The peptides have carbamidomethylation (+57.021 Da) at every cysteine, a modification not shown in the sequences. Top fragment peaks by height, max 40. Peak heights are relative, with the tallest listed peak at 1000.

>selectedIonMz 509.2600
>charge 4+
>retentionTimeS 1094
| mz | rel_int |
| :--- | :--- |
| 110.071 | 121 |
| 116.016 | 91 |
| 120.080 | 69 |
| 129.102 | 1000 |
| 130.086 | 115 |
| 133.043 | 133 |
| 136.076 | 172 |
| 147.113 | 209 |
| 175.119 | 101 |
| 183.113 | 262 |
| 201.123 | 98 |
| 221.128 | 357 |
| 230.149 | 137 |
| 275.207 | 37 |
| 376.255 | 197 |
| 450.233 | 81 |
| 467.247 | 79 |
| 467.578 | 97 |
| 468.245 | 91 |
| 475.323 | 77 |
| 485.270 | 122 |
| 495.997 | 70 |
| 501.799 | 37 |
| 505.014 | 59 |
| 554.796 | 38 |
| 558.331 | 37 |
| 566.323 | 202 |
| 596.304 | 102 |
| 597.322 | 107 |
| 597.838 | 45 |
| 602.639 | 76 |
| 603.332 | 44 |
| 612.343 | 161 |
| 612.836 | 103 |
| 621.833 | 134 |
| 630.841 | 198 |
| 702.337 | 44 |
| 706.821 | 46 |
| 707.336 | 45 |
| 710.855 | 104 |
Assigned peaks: y1 +K 147.113; y2 +K 275.207; y3 +T 376.255; y4 +V 475.323; y8++ 501.799; y9++ +E 566.323; y10++ +E 630.841; y11++ +C 710.855; y14+++ +KEQ 602.639; y1-H2O 129.102; y1-NH3 130.086; y10-H2O++ 621.833; y11-NH3++ 702.337; b4-H2O 468.245; b5-H2O 596.304; b11-H2O++ 706.821; a2 201.123; VKEQ internal 485.270; imm C(cam) 133.043
Plausible peptides:
1) EVKEQCEERIEEVTKK	99%
Elemental formula: C84H144N24O32S | Calculated mass: 2033.0099 Da | Precursor error: +0.5 ppm | Explained intensity: 57% | Source protein: Golgi membrane protein 1 (GOLM1, Q8NBJ4) | Organism: Homo sapiens | Measured neutral mass: 2033.011 Da

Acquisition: Species sampled: Homo sapiens. The sample: material: urine; clinical group: healthy; extract: protein fraction (ultrafiltration retentate, digested); fraction: fraction 7-9; method: LC-MS/MS, Q Exactive. Fragmentation technique: HCD.